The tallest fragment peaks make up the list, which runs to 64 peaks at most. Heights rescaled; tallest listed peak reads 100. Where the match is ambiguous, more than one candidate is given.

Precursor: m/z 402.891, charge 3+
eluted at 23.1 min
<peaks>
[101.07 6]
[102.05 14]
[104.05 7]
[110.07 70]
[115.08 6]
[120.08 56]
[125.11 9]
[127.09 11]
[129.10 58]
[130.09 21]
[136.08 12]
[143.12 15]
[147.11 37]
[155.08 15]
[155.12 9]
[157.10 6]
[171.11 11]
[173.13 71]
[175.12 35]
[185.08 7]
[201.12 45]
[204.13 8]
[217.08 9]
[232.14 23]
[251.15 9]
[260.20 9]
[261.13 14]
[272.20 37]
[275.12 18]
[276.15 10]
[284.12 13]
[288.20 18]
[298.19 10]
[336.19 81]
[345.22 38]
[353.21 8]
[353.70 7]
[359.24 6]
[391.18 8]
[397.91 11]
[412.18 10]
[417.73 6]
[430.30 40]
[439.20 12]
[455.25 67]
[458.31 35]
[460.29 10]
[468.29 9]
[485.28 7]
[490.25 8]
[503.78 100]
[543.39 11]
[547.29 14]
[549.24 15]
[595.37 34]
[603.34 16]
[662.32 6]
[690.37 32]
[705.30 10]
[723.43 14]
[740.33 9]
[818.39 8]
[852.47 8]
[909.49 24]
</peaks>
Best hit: LSPGEQHLIGR (0.99)
Mods: none; Molecular formula: C52H87N17O16; Theoretical neutral mass: 1205.6517 Da; Share of listed intensity explained: 59%; Measured neutral mass: 1205.651 Da; Order taken from the database: none
Matched peaks:
m/z 175.12: y1
m/z 232.14: y2
m/z 345.22: y3
m/z 458.31: y4
m/z 595.37: y5
m/z 298.19: y5^2
m/z 723.43: y6
m/z 852.47: y7
m/z 909.49: y8
m/z 455.25: y8^2
m/z 503.78: y9^2
m/z 336.19: y9^3
m/z 547.29: y10^2
m/z 201.12: b2
m/z 353.70: y6-NH3^2
m/z 417.73: y7-H2O^2
m/z 173.13: a2
m/z 127.09: PG-CO internal
m/z 143.12: IG-CO internal
m/z 155.08: PG internal
m/z 171.11: IG internal
m/z 251.15: HL internal
m/z 284.12: PGE internal
m/z 412.18: PGEQ internal
m/z 549.24: PGEQH internal
m/z 662.32: PGEQHL internal
m/z 101.07: imm(Q)
m/z 102.05: imm(E)
m/z 110.07: imm(H)

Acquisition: Digestion was done with trypsin. Which instrument and fragmentation? Orbitrap Exploris 480 and HCD.